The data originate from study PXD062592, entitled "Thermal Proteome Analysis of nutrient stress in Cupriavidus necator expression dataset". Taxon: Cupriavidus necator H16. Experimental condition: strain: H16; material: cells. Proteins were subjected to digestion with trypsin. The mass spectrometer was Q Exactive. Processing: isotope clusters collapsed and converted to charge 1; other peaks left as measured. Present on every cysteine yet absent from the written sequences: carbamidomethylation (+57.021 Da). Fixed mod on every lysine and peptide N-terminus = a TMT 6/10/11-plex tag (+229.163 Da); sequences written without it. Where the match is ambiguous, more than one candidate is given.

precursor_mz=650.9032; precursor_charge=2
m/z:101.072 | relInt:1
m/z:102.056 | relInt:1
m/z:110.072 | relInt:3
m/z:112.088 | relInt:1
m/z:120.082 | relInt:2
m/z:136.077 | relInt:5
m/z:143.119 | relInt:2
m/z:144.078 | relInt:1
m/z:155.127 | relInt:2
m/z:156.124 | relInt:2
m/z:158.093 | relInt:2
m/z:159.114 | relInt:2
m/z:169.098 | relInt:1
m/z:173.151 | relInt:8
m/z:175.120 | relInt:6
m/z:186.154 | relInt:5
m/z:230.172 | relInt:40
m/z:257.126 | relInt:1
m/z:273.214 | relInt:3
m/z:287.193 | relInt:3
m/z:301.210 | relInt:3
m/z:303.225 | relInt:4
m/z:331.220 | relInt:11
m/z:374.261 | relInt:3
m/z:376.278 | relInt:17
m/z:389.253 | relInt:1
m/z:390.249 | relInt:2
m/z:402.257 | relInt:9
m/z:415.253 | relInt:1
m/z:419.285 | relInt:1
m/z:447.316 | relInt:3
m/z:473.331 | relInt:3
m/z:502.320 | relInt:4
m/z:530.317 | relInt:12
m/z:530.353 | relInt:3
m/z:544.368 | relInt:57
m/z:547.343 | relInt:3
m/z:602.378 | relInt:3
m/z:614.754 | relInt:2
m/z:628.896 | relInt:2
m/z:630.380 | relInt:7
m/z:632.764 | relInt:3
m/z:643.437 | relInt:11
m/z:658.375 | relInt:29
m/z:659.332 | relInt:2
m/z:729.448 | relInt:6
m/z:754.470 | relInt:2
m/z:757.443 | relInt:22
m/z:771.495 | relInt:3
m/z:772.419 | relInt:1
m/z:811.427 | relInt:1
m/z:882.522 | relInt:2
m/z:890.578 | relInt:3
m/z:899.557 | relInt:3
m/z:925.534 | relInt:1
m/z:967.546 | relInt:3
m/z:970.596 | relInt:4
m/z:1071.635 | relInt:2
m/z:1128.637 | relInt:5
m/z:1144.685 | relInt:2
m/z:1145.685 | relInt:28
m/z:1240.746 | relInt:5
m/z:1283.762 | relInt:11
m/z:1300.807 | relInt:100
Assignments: immonium Q at 101.072, intact tag at 230.172, a1 at 303.225, b1 at 331.220, a2 at 374.261, y1 at 376.278, b2 at 402.257, y2 at 447.316, a3 at 502.320, b3 at 530.317, y3 at 544.368, a4 at 630.380, y4 at 643.437, b4 at 658.375, a5 at 729.448, y5-NH3 at 754.470, b5 at 757.443, y5 at 771.495, y6-NH3 at 882.522, y6 at 899.557, b7 at 925.534, y7 at 970.596, prec at 1300.807
Best match: TAQQVPAK
Chance of being right: 99%
Modified residues: only the fixed ones; Theoretical neutral mass: 1299.7916 Da; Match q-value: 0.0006; Neutral mass: 1299.792 Da; Termini: one end was not made by the enzyme; Residues the ladder does not order: none